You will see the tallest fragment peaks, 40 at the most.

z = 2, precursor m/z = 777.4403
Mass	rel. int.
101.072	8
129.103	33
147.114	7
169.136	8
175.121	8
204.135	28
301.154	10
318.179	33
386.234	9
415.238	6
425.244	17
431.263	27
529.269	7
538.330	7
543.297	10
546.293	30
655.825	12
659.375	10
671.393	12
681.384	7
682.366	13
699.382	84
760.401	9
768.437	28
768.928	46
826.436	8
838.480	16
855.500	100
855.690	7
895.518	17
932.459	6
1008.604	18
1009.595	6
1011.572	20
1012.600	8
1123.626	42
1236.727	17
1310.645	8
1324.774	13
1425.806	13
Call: KTGQQGVPVIDINGK, probability 0.99
PTMs: none | Monoisotopic mass: 1552.8573 Da | Matched intensity: 79% | Backbone bonds with an ion: 9 of 14 | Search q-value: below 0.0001 | From protein: Glutaredoxin (DEACI_2470, A0A8S0WZ48) | Location: 46-60 | Measured neutral mass: 1552.866 Da | Order taken from the database: K1-Q4, G6-V7, P8-V9
Matched peaks: immonium Q at 101.072, y1-H2O at 129.103, y1 at 147.114, y2 at 204.135, y3-NH3 at 301.154, y3 at 318.179, b4 at 415.238, PVID internal at 425.244, y4 at 431.263, y5-NH3 at 529.269, PVIDI internal at 538.330, b5 at 543.297, y5 at 546.293, y6 at 659.375, a7 at 671.393, b7-NH3 at 682.366, b7 at 699.382, parent-H2O(2+) at 768.437, parent-NH3(2+) at 768.928, y8-NH3 at 838.480, y8 at 855.500, b9 at 895.518, b10 at 1008.604, b11 at 1123.626

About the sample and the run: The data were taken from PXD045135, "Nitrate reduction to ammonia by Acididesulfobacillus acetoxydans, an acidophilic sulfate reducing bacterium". Source species: Acididesulfobacillus acetoxydans. Sample details: strain: DSM 29876; material: cells; medium: anoxic basal medium with glycerol and yeast extract; time: mid-exponential phase; treatment: nitrate as electron acceptor (20 mM nitrate). The peptides come from proteins digested with trypsin. Instrument: Orbitrap Exploris 480, HCD.